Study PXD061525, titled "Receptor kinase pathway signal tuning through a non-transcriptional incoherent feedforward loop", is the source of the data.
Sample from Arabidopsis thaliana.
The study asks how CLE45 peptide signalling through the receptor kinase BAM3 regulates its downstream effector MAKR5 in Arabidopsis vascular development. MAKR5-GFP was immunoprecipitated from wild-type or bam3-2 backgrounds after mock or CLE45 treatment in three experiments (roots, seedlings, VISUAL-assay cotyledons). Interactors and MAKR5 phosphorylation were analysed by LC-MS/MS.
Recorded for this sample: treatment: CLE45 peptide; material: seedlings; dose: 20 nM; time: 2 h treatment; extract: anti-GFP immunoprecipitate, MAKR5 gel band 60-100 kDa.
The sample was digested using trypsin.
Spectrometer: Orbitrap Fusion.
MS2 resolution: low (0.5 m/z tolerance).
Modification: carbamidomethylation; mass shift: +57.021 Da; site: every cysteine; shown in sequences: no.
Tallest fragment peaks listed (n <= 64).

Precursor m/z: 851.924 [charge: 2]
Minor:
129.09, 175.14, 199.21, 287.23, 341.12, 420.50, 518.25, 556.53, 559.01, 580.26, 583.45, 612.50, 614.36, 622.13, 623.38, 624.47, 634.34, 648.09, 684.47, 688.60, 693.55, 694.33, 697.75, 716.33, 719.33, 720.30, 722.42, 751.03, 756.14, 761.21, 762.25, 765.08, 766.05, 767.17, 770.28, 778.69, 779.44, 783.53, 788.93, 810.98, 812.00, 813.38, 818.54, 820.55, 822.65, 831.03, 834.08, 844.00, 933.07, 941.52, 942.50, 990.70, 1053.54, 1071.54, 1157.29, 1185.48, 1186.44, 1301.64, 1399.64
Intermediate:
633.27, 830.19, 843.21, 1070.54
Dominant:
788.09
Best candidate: FRVDDETTTTSFRK, probability 99%
Elemental formula: C73H115N21O26; Calculated monoisotopic mass: 1701.8322 Da; Explained intensity: 36%; Bond coverage: 4 of 13; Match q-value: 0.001; Measured neutral mass: 1701.833 Da
Peak identities: y1-H2O+ = 129.09 | b2-NH3+ = 287.23 | b4+ = 518.25 | b5+ = 633.27 | b5+ isotope = 634.34 | y6-NH3+ = 722.42 | y13++ or b13++ = 778.69 | prec-H2O++ = 843.21 | y8+ = 941.52 | y9-NH3+ = 1053.54 | y9+ = 1070.54 | y9+ isotope = 1071.54 | y10+ = 1185.48 | y10+ isotope = 1186.44 | y12+ = 1399.64